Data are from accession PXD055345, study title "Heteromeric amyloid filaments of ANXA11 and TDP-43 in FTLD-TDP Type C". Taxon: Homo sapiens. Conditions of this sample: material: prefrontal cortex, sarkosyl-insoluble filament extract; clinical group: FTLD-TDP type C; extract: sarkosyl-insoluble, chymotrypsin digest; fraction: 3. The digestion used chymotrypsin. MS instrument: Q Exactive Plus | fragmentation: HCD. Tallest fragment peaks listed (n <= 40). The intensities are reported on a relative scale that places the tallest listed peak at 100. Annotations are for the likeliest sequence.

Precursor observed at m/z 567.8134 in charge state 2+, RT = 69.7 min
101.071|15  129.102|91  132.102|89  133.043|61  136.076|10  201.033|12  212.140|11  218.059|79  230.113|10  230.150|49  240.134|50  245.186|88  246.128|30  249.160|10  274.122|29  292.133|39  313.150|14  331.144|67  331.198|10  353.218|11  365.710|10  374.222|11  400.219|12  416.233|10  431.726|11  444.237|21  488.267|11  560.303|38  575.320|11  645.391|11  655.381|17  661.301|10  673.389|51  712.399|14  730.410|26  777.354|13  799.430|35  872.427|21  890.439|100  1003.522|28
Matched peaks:
890.44,b8
132.10,y1
245.19,y2
218.06,internal GC[+57.0215]
331.14,internal IGC[+57.0215]
133.04,imm C(cam)
673.39,b6
230.15,b2
560.30,b5
246.13,internal C[+57.0215]L-CO
274.12,internal C[+57.0215]L
1003.52,b9
730.41,b7
872.43,b8-H2O
655.38,b6-H2O
101.07,imm Q
712.40,b7-H2O
400.22,internal TQIG
575.32,y5
645.39,a6
212.14,b2-H2O
365.71,b7^2
331.20,b3
230.11,internal TQ
Proposed peptide: TKTTQIGC[+57.0215]LL
Probability correct: 99%
Modifications: carbamidomethylation on C8; Mass error: +0.7 ppm; Explained intensity: 71%; Bond coverage: 7 of 9; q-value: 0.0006; Taxon: Homo sapiens; Observed mass: 1133.612 Da; Peptide ends: one end was not made by the enzyme; Stretches of unproven order: T1-K2, T4-Q5